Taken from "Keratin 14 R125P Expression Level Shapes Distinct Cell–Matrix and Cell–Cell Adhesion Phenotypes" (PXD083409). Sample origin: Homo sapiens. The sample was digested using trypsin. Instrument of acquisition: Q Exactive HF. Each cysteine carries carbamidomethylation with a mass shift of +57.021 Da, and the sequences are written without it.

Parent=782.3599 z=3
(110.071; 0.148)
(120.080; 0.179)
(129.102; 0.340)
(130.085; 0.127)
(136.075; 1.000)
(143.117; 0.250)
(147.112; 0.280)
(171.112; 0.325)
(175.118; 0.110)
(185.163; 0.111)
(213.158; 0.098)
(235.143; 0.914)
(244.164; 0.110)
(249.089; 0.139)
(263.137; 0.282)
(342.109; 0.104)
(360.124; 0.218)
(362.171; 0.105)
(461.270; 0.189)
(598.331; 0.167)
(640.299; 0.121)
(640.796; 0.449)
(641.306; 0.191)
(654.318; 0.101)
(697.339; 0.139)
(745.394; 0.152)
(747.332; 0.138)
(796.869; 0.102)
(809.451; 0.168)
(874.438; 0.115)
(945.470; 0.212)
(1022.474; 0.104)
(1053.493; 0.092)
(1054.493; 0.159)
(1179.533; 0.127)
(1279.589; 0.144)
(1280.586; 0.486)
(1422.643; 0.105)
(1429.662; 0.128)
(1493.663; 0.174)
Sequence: YVETM[+15.9949]LVADQSM[+15.9949]AEFHGSGLK
Probability: 0.90
PTMs: oxidation on M5 and oxidation on M12
Formula: C101H157N25O35S2
Error: -5.8 ppm
Source protein: A disintegrin and metalloproteinase with thrombospondin motifs 1 (ADAMTS1, Q9UHI8)
Location: 259-279
Observed mass: 2344.058 Da
Explained peaks:
147.11	y1
461.27	y5
598.33	y6
745.39	y7
874.44	y8
945.47	y9
1179.53	y11
1422.64	y13
1493.66	y14
747.33	y14(2+)
796.87	y15(2+)
263.14	b2
129.10	y1-H2O
130.09	y1-NH3
1429.66	y14-CH4SO
235.14	a2
143.12	internal-VA-CO
171.11	internal-VA
185.16	internal-LV-CO
213.16	internal-LV
249.09	internal-TM[+15.9949]
362.17	internal-TM[+15.9949]L
110.07	imm(H)
120.08	imm(F)
136.08	imm(Y)